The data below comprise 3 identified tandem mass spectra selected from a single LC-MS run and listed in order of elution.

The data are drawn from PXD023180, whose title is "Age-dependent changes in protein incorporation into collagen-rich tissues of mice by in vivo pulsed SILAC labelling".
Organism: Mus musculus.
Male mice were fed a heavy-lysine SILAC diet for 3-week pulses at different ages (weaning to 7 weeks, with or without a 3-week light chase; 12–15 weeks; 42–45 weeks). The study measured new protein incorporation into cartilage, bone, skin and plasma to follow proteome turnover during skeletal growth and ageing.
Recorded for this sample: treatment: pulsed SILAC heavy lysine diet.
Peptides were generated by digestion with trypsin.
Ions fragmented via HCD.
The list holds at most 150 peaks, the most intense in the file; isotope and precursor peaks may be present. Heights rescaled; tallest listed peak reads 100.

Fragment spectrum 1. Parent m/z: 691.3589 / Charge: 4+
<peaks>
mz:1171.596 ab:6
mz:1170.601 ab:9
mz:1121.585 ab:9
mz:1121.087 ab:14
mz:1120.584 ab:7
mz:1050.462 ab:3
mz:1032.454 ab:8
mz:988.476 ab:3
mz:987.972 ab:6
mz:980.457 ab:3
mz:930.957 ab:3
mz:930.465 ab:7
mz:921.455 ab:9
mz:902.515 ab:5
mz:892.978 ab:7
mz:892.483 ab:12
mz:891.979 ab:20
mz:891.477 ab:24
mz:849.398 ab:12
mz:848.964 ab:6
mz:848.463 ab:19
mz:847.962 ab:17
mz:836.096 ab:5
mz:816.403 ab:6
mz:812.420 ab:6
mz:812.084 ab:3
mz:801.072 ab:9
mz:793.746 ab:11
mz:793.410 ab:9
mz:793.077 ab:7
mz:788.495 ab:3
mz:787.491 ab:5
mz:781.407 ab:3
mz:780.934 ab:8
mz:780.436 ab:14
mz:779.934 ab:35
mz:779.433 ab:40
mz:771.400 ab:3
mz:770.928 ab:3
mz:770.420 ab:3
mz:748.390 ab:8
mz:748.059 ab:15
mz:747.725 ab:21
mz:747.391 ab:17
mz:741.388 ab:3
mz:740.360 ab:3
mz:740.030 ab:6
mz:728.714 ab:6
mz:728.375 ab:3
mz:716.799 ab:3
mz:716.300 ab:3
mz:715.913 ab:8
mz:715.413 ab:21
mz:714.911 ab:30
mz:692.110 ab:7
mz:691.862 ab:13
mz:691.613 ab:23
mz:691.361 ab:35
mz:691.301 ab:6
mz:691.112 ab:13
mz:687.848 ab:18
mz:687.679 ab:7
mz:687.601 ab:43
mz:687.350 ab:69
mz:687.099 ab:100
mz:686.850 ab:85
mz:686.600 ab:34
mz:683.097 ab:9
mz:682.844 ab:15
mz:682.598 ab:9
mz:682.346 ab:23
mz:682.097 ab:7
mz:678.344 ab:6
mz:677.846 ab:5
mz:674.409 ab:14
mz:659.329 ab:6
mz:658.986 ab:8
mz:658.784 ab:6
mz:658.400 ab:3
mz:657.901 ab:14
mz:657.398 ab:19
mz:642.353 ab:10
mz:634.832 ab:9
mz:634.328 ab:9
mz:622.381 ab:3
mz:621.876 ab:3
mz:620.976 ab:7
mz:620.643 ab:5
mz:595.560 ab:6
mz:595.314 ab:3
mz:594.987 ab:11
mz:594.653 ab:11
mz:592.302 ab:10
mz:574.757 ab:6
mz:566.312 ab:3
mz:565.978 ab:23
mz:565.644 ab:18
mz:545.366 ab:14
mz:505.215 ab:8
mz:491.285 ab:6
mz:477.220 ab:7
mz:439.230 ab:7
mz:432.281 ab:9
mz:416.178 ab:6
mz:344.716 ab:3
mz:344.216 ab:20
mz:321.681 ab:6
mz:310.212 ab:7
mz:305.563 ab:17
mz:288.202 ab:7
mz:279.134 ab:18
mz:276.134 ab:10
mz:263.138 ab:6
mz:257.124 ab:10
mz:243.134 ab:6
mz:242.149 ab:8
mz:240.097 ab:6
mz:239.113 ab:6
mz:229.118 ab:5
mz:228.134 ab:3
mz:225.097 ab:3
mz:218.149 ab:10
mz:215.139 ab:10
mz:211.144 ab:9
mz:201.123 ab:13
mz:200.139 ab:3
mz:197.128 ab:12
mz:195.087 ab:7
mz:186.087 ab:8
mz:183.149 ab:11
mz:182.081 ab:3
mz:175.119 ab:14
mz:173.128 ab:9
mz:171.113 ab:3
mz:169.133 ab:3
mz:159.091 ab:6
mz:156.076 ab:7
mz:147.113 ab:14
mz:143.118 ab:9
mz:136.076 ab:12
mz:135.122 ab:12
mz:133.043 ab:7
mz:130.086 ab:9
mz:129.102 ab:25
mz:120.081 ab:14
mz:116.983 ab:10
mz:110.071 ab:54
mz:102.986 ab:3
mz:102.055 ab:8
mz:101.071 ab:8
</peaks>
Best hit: QGAAGHGGGSSLSHEDALSLLEGLVSRR with an M+1 precursor (0.90)
Bonds covered: 12 of 27
Observed mass: 2761.406 Da (M+1 peak)
Fragment assignments: 101.07 is a1 | 102.06 is imm E | 110.07 is imm H | 175.12 is y1 | 186.09 is b2 | 239.11 is b3-H2O | 240.10 is b3-NH3 | 257.12 is b3 | 344.22 is y6 2+ | 344.72 is y6 2+ isotope | 505.22 is b6-NH3 | 565.64 is y15 3+ | 565.98 is y15 3+ isotope | 566.31 is y15 3+ 2nd isotope | 594.65 is y16 3+ | 594.99 is y16 3+ isotope | 621.88 is y11 2+ | 622.38 is y11 2+ isotope | 657.40 is y12 2+ | 657.90 is y12 2+ isotope | 658.40 is y12 2+ 2nd isotope | 658.78 is b15-NH3 2+ | 686.60 is precursor-H2O 4+ | 686.85 is precursor-NH3 4+ | 687.10 is precursor-NH3 4+ isotope | 687.35 is precursor-NH3 4+ 2nd isotope | 687.60 is precursor-NH3 4+ 3rd isotope | 714.91 is y13 2+ | 715.41 is y13 2+ isotope | 715.91 is y13 2+ 2nd isotope | 716.30 is b16-NH3 2+ | 716.80 is b16-NH3 2+ isotope | 747.39 is y22 3+ | 747.73 is y22 3+ isotope | 748.06 is y22 3+ 2nd isotope | 748.39 is y22 3+ 3rd isotope | 770.42 is y14-H2O 2+ | 770.93 is y14-H2O 2+ isotope | 779.43 is y14 2+ | 779.93 is y14 2+ isotope | 780.44 is y14 2+ 2nd isotope | 780.93 is y14 2+ 3rd isotope | 793.08 is y23 3+ | 793.41 is y23 3+ isotope | 793.75 is y23 3+ 2nd isotope | 847.96 is y15 2+ | 848.46 is y15 2+ isotope | 848.96 is y15 2+ 2nd isotope | 891.48 is y16 2+ | 891.98 is y16 2+ isotope | 892.48 is y16 2+ 2nd isotope | 892.98 is y16 2+ 3rd isotope | 980.46 is b12 | 1050.46 is b13-NH3 | 1120.58 is y22 2+ | 1121.09 is y22 2+ isotope | 1121.59 is y22 2+ 2nd isotope

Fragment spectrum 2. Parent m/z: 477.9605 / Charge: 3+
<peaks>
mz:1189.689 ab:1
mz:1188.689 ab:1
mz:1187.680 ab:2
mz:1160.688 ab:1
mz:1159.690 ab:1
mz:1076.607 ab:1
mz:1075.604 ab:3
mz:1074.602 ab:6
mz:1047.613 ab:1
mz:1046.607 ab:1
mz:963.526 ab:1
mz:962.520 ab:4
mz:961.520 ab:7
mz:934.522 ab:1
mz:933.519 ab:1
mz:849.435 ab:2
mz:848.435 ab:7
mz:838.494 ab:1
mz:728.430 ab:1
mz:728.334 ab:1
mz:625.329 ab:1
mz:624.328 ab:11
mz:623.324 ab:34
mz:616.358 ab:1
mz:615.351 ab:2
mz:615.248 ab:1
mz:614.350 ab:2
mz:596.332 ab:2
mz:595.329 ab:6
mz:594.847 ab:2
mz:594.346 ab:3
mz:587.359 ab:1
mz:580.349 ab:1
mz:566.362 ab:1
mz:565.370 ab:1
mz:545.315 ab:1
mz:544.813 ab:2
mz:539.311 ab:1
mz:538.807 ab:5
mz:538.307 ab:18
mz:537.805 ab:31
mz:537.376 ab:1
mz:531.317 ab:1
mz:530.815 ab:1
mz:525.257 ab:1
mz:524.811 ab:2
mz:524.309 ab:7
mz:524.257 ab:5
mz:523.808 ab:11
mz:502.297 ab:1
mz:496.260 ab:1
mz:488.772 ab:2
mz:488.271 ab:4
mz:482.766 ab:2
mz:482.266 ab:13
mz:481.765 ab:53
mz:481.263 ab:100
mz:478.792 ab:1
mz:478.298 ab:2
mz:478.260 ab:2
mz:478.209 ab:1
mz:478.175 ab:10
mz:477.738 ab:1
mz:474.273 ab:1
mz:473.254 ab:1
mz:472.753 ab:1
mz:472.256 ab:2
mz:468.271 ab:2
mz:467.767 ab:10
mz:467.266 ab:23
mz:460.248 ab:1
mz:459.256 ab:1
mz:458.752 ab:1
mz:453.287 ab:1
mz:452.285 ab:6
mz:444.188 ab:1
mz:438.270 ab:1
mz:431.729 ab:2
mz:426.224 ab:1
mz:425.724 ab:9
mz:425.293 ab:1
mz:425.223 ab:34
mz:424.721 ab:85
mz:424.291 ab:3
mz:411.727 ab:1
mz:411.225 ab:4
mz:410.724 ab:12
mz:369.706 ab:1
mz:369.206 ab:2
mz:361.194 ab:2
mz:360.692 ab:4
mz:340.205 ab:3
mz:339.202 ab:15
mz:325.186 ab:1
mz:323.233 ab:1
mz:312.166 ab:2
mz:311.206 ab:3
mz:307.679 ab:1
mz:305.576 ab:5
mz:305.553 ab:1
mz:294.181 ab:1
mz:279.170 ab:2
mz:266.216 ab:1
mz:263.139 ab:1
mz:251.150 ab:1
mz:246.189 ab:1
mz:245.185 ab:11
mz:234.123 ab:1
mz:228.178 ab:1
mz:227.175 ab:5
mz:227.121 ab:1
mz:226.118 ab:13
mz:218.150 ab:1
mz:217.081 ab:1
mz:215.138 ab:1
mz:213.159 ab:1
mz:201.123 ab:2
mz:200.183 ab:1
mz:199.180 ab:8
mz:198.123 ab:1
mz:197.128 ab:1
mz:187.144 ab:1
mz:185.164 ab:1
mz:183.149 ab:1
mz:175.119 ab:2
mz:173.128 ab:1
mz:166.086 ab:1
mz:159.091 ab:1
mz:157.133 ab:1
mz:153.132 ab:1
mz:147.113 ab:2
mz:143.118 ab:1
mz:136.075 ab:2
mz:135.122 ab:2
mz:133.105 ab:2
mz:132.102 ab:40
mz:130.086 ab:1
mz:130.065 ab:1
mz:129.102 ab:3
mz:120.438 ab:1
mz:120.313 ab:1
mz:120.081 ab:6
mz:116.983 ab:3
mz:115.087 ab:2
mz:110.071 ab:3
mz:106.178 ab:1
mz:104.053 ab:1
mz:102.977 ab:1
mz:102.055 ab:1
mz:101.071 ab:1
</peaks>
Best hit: TREHVPQLLLLL (0.99)
Bonds covered: 8 of 11
Observed mass: 1430.860 Da
Cleavage: one end was not made by the enzyme
Fragment assignments: 101.07 is imm Q | 102.06 is imm E | 110.07 is imm H | 132.10 is y1 | 133.11 is y1 isotope | 197.13 is internal-VP | 198.12 is internal-PQ-CO | 226.12 is internal-PQ | 227.12 is internal-PQ isotope | 227.18 is y2-H2O | 228.18 is y2-H2O isotope | 245.19 is y2 | 246.19 is y2 isotope | 312.17 is b5 2+ | 325.19 is internal-VPQ | 339.20 is internal-PQL | 340.21 is internal-PQL isotope | 360.69 is b6 2+ | 361.19 is b6 2+ isotope | 424.72 is b7 2+ | 425.22 is b7 2+ isotope | 425.72 is b7 2+ 2nd isotope | 426.22 is b7 2+ 3rd isotope | 438.27 is internal-VPQL | 452.29 is internal-PQLL | 453.29 is internal-PQLL isotope | 472.26 is b8-H2O 2+ | 472.75 is b8-H2O 2+ isotope | 473.25 is b8-H2O 2+ 2nd isotope | 481.26 is b8 2+ | 481.77 is b8 2+ isotope | 482.27 is b8 2+ 2nd isotope | 482.77 is b8 2+ 3rd isotope | 496.26 is a4 | 524.26 is b4 | 525.26 is b4 isotope | 537.81 is b9 2+ | 538.31 is b9 2+ isotope | 538.81 is b9 2+ 2nd isotope | 539.31 is b9 2+ 3rd isotope | 565.37 is internal-PQLLL | 594.35 is b10 2+ | 594.85 is b10 2+ isotope | 595.33 is a5 | 596.33 is a5 isotope | 623.32 is b5 | 624.33 is b5 isotope | 625.33 is b5 2nd isotope | 848.44 is b7 | 849.44 is b7 isotope | 933.52 is a8 | 934.52 is a8 isotope | 961.52 is b8 | 962.52 is b8 isotope | 963.53 is b8 2nd isotope | 1046.61 is a9 | 1047.61 is a9 isotope | 1074.60 is b9 | 1075.60 is b9 isotope | 1076.61 is b9 2nd isotope | 1159.69 is a10 | 1160.69 is a10 isotope | 1187.68 is b10 | 1188.69 is b10 isotope | 1189.69 is b10 2nd isotope

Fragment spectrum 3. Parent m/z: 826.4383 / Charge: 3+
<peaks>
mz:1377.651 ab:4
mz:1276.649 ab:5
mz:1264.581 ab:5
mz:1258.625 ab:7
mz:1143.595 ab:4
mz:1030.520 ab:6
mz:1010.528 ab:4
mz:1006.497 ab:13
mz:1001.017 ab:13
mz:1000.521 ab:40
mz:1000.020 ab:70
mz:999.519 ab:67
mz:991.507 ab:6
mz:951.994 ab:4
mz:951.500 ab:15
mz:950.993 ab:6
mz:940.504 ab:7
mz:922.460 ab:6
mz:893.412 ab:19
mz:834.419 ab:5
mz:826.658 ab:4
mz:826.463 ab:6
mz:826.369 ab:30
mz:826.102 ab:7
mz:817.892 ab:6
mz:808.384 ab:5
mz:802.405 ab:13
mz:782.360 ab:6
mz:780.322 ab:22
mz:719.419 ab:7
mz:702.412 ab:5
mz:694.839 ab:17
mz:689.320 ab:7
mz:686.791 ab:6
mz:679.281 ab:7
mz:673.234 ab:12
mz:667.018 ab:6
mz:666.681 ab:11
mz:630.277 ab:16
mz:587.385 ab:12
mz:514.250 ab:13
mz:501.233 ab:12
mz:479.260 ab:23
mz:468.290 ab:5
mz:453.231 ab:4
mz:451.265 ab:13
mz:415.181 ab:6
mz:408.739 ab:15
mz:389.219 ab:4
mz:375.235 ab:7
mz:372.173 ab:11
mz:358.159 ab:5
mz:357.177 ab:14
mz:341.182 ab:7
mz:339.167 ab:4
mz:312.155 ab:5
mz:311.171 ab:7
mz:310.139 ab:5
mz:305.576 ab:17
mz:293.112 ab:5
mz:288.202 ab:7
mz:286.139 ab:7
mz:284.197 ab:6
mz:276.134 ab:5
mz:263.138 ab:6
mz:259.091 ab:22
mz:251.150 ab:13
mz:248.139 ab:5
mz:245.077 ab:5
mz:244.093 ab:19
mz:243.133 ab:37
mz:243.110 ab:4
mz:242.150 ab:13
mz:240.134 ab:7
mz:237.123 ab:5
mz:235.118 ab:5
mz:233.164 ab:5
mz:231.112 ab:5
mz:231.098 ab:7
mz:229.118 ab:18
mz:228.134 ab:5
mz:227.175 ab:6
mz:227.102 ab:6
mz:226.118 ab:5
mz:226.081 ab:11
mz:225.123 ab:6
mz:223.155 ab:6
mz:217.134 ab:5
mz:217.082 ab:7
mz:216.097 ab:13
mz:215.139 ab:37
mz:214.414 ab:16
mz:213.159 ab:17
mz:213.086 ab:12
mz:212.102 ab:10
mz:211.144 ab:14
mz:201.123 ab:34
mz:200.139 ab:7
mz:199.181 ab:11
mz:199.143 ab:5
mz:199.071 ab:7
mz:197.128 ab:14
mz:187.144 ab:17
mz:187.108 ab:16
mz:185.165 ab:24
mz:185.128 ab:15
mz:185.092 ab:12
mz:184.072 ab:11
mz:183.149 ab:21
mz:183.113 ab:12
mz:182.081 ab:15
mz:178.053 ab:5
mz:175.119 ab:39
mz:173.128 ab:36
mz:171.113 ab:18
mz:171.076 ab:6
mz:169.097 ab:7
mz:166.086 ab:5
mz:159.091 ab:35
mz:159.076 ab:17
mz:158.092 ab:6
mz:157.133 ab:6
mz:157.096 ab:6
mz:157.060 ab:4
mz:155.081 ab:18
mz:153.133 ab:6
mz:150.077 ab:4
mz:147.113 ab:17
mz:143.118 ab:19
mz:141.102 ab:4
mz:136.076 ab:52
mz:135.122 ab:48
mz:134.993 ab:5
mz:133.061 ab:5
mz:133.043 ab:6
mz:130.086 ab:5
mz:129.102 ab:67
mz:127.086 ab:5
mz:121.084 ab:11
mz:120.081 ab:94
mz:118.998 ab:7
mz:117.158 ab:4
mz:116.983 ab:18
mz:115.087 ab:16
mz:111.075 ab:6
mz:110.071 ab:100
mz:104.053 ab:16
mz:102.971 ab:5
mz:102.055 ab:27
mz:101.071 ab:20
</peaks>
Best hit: DILHPPEVELDVTC[+57.0215]RDVITVR with an M+1 precursor (0.90)
Bonds covered: 11 of 20
Observed mass: 2476.293 Da (M+1 peak)
Fragment assignments: 102.06 is imm E | 110.07 is imm H | 111.08 is imm H isotope | 133.04 is imm C(cam) | 158.09 is y1-NH3 | 175.12 is y1 | 201.12 is a2 | 229.12 is b2 | 240.13 is b4 2+ | 358.16 is internal-EVE | 375.24 is y3 | 451.27 is a4 | 479.26 is b4 | 587.39 is y5 | 702.41 is y6 | 802.41 is b7 | 826.10 is precursor 3+ | 950.99 is y16 2+ | 951.50 is y16 2+ isotope | 951.99 is y16 2+ 2nd isotope | 999.52 is y17 2+ | 1000.02 is y17 2+ isotope | 1000.52 is y17 2+ 2nd isotope | 1001.02 is y17 2+ 3rd isotope | 1030.52 is b9 | 1143.60 is b10 | 1258.63 is b11